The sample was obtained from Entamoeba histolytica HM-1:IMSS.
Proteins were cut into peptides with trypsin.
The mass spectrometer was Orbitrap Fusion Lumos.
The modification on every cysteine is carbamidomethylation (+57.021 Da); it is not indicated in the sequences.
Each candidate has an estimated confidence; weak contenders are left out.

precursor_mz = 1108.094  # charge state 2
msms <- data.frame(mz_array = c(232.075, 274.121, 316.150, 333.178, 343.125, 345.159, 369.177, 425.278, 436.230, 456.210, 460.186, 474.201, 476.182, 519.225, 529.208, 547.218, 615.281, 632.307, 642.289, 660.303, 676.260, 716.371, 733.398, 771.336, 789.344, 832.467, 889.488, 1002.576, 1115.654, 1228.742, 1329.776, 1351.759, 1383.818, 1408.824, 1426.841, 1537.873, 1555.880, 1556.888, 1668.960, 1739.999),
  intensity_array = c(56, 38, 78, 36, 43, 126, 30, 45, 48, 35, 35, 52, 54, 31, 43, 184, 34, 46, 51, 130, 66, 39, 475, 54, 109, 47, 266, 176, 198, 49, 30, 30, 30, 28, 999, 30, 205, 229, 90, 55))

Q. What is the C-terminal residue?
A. Arginine (R).

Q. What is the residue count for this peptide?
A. It has 20 residues.

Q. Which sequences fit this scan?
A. SDLCALEPTILIGVPTVFNR
Conf.: 99%
Alternatives: none

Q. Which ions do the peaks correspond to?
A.
436.230,y3+
733.398,y6+
832.467,y7+
889.488,y8+
1002.576,y9+
1115.654,y10+
1228.742,y11+
1329.776,y12+
1426.841,y13+
1555.880,y14+
1668.960,y15+
1739.999,y16+
316.150,b3+
476.182,b4+
547.218,b5+
660.303,b6+
789.344,b7+
716.371,y6-NH3+
1408.824,y13-H2O+
1537.873,y14-H2O+
529.208,b5-H2O+
642.289,b6-H2O+
771.336,b7-H2O+
519.225,a5+
632.307,a6+
232.075,CA internal
274.121,LC internal
345.159,LCA internal
425.278,PTIL internal
460.186,DLCA internal
474.201,CALE internal
1556.888,y14+ isotope